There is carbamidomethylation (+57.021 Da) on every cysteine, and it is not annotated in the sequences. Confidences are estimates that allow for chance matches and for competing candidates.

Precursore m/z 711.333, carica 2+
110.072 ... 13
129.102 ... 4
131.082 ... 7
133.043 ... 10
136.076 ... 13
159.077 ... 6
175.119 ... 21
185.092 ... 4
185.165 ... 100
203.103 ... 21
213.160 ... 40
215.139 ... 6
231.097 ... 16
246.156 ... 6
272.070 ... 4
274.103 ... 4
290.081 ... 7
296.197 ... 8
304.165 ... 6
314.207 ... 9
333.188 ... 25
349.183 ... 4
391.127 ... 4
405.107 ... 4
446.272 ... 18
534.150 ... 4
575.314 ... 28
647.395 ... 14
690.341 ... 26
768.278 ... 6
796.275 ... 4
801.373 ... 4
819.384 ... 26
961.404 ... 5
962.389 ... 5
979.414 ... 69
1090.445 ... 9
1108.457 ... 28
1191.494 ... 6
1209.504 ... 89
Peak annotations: 131.082 (internal SA-CO), 133.043 (imm(C(cam))), 159.077 (internal SA), 175.119 (y1), 185.165 (a2), 203.103 (internal TE-CO), 213.160 (b2), 215.139 (internal IT), 231.097 (internal TE), 246.156 (y2), 272.070 (internal EC-H2O), 290.081 (internal EC), 296.197 (b3-H2O), 314.207 (b3), 333.188 (y3), 391.127 (internal TEC), 405.107 (internal CED), 446.272 (y4), 534.150 (internal ECED), 575.314 (y5), 690.341 (y6), 801.373 (y7-H2O), 819.384 (y7), 961.404 (y8-H2O), 962.389 (y8-NH3), 979.414 (y8), 1090.445 (y9-H2O), 1108.457 (y9), 1191.494 (y10-H2O), 1209.504 (y10)
Proposed sequence: VITECEDEISAR [confident, 99%]
Modified residues: only the fixed ones
Formula: C57H96N16O24S
Theoretical neutral mass: 1420.6504 Da
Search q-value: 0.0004

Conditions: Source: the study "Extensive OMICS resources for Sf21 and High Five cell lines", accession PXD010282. The study's record names Spodoptera frugiperda and Trichoplusia ni. Conditions of this sample: strain: Sf21; material: cells; extract: tryptic peptides, high pH reversed-phase prefractionated; method: MaxQuant Andromeda peak list, HCD FTMS. Protein cleavage by trypsin. Where isotope peaks gave a fragment's charge, it was converted to its singly charged m/z.